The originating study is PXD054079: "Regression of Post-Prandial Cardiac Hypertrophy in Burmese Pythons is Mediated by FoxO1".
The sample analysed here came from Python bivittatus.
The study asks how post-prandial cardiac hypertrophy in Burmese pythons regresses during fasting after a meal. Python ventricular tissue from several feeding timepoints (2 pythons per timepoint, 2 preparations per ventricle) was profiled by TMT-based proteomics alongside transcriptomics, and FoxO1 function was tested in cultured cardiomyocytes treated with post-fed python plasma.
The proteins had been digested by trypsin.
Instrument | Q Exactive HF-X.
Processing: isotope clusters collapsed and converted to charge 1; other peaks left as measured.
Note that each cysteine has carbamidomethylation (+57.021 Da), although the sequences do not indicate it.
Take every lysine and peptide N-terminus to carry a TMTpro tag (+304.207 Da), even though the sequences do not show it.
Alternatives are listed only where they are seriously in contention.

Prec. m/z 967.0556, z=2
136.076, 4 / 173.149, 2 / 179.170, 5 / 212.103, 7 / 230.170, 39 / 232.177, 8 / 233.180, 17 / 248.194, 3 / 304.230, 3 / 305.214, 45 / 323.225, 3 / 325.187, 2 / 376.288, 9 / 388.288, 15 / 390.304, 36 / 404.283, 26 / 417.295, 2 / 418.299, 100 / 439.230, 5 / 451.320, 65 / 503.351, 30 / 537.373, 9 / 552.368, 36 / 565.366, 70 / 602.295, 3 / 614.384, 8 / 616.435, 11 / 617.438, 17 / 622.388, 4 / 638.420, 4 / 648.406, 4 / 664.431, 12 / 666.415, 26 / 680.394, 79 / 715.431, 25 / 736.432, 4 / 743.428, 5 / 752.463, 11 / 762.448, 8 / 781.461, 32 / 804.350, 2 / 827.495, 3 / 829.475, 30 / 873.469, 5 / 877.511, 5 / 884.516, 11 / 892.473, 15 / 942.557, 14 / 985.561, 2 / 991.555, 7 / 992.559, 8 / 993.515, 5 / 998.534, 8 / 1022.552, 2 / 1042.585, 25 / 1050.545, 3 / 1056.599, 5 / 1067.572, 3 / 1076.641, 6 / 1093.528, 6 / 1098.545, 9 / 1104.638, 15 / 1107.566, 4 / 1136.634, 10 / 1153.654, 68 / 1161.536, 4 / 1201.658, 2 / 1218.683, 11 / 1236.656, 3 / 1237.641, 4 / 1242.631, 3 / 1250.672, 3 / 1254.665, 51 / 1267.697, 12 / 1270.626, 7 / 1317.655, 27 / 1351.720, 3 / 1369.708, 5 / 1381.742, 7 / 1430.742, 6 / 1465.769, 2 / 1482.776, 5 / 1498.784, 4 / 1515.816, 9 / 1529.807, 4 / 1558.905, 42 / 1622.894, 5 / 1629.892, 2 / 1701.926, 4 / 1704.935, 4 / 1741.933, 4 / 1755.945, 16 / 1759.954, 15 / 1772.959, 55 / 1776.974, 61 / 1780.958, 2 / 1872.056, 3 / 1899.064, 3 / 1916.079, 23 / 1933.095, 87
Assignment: LFTNPNLNYTK (prob. 99%)
Modifications: only the fixed ones
Theoretical neutral mass: 1932.0966 Da
Matched intensity: 48%
Backbone bonds with an ion: 10 of 10
Order not shown by the fragments: none
Peak identities:
136.076: imm. Y
305.214: cleaved tag
325.187: PNL internal
390.304: a1
418.299: b1
439.230: NPNL internal
451.320: y1
537.373: a2
552.368: y2
565.366: b2
602.295: PNLNY internal
638.420: a3
648.406: b3-H2O
666.415: b3
715.431: y3
762.448: b4-H2O
829.475: y4
877.511: b5
942.557: y5
991.555: b6
992.559: b6 13C
1056.599: y6
1076.641: a7
1104.638: b7
1136.634: y7-NH3
1153.654: y7
1201.658: b8-NH3
1218.683: b8
1250.672: y8-NH3
1267.697: y8
1351.720: y9-NH3
1381.742: b9
1465.769: b10-NH3
1498.784: y10-NH3
1515.816: y10
1933.095: precursor